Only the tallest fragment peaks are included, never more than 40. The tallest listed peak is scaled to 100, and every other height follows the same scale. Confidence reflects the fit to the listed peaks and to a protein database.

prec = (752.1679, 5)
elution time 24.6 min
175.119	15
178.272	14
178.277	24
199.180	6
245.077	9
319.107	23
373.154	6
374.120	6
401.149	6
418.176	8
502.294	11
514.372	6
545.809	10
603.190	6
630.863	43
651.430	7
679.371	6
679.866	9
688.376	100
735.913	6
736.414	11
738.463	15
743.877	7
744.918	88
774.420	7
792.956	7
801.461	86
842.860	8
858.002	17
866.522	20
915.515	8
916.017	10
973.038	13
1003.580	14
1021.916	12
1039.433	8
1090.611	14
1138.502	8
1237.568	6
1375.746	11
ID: GNM(ox)VVLVHDSGDAEDEENDILLN(deam)GLSHQSHLILR
Reliability: strong, 90%
Molecular formula: C158H254N46O58S
Calculated mass: 3755.8061 Da
Bonds covered: 16 of 33
Peak assignments:
m/z 175.119: y1
m/z 245.077: internal ED
m/z 319.107: b3
m/z 374.120: internal EDE
m/z 401.149: b4-NH3
m/z 418.176: b4
m/z 502.294: y8++
m/z 514.372: y4
m/z 545.809: y9++
m/z 630.863: y11++
m/z 651.430: y5
m/z 679.371: y12-H2O++
m/z 679.866: y12-NH3++
m/z 688.376: y12++
m/z 735.913: y13-H2O++
m/z 736.414: y13-H2O++ 13C
m/z 738.463: y6
m/z 744.918: y13++
m/z 801.461: y14++
m/z 842.860: b16++
m/z 858.002: y15++
m/z 866.522: y7
m/z 915.515: y16++
m/z 916.017: y16++ 13C
m/z 1003.580: y8
m/z 1021.916: b19++
m/z 1090.611: y9
m/z 1375.746: y12

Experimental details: The proteins were cleaved with trypsin. These spectra were measured on Orbitrap Fusion Lumos.